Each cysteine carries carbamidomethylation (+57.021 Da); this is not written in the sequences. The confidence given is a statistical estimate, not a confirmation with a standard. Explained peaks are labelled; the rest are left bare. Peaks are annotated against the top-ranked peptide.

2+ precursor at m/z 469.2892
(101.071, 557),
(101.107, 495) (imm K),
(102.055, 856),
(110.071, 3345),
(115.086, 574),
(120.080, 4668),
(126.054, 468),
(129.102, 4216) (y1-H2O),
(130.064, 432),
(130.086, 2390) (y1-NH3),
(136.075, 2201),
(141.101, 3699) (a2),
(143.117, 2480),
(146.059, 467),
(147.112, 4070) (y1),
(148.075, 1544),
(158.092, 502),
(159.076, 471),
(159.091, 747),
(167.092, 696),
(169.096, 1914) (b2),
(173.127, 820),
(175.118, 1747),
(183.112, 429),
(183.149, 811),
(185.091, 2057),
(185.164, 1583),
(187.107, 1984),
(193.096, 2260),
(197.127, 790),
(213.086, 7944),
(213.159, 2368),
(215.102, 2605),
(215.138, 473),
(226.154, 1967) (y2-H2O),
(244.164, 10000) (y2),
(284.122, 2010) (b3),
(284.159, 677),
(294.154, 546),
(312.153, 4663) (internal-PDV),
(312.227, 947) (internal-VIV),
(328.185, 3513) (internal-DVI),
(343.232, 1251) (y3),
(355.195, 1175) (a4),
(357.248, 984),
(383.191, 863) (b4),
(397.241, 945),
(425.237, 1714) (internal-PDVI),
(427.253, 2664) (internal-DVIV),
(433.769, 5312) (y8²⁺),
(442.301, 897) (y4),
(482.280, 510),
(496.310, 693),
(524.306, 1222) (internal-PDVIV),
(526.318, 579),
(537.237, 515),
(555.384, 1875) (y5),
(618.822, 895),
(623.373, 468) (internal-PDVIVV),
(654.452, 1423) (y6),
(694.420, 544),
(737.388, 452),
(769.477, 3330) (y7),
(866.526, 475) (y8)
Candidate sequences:
* APDVIVVPK (99%)
Elemental formula: C44H76N10O12; Calculated mass: 936.5644 Da; Protein: D-lactate dehydrogenase (cytochrome) (Bm1_34710, A0A1P6BYY1); Position in protein: 49-57; Taxon: Brugia malayi; Precursor neutral mass: 936.564 Da; Order not shown by the fragments: none

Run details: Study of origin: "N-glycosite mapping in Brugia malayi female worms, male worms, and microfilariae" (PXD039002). Species: Brugia malayi. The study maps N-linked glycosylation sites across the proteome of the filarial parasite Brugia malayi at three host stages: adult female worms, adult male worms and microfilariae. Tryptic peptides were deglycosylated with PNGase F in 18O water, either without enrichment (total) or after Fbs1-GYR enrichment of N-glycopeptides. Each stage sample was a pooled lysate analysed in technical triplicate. Experimental condition: material: microfilariae; time: microfilariae; treatment: PNGase F deglycosylation in 18O water; extract: total tryptic peptides (no enrichment). The protease here was trypsin. Spectra from Q Exactive, fragmentation method HCD.